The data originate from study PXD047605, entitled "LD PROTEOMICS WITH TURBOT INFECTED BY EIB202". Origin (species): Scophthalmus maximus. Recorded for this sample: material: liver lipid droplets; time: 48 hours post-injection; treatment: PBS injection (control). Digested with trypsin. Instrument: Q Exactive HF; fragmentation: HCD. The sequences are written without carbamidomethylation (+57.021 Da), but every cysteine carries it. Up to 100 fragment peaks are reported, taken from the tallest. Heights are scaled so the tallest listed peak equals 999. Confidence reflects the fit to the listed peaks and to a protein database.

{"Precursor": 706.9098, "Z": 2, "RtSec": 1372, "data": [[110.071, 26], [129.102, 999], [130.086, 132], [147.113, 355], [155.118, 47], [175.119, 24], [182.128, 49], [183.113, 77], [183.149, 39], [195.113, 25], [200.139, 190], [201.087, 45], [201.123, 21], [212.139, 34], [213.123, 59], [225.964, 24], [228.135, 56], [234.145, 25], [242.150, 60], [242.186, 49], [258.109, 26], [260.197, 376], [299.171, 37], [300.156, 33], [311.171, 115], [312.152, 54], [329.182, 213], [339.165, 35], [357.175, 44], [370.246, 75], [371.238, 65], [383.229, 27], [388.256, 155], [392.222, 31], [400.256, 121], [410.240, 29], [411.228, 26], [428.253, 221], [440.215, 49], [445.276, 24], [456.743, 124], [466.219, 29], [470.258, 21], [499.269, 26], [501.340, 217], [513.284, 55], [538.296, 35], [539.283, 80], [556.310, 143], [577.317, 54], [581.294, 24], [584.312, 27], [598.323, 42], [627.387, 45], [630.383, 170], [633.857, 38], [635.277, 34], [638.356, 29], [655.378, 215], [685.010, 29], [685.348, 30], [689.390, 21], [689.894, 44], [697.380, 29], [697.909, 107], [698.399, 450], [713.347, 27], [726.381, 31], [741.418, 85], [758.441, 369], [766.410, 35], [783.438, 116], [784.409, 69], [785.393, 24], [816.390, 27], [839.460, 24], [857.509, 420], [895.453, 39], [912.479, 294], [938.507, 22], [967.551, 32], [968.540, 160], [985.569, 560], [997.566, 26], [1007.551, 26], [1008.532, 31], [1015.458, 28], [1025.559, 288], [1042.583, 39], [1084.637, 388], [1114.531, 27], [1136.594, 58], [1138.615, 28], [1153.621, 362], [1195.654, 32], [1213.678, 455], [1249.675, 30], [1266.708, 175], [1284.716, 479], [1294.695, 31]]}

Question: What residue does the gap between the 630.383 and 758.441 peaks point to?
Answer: The spacing comes out at 128.058. That corresponds to glutamine (Q), residue mass 128.059.

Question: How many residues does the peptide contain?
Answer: Residues: 12.

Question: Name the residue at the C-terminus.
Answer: Residue: lysine (K).

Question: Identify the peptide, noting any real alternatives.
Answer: KAEVQVQELQLK
Assignment confidence: confident

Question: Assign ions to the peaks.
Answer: 129.102 = y1-H2O, 985.569 = y8, 1284.716 = y11, 1213.678 = y10, 698.399 = prec-NH3^2, 857.509 = y7, 1084.637 = y9, 260.197 = y2, 758.441 = y6, 1153.621 = b10, 147.113 = y1, 912.479 = b8, 1025.559 = b9, 428.253 = b4, 501.340 = y4, 655.378 = b6, 329.182 = b3, 200.139 = b2, 1266.708 = b11, 630.383 = y5, 968.540 = y8-NH3, 388.256 = y3, 556.310 = b5, 130.086 = y1-NH3, 456.743 = b8^2, 400.256 = a4, 783.438 = b7, 311.171 = b3-H2O, 697.909 = prec-H2O^2, 741.418 = y6-NH3, 539.283 = b5-NH3, 183.113 = b2-NH3, 370.246 = y3-H2O, 242.150 = int. LQ, 1136.594 = b10-NH3, 228.135 = int. VQ, 513.284 = b9^2, 312.152 = b3-NH3, 577.317 = b10^2, 182.128 = b2-H2O, 242.186 = y2-H2O, 627.387 = a6, 201.087 = int. AE, 357.175 = int. EVQ, 895.453 = b8-NH3, 633.857 = b11^2, 766.410 = b7-NH3, 339.165 = int. EVQ-H2O, 538.296 = b5-H2O, 300.156 = int. AEV, 967.551 = y8-H2O, 1008.532 = b9-NH3, 392.222 = b7^2, 1249.675 = b11-NH3, 410.240 = b4-H2O, 638.356 = b6-NH3, 997.566 = a9, 258.109 = int. QE, 411.228 = b4-NH3, 1007.551 = b9-H2O, 470.258 = int. VQEL

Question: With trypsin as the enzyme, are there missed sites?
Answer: 1, C-terminal to K1.

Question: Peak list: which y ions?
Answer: y1, y2, y3, y4, y5, y6, y7, y8, y9, y10 and y11.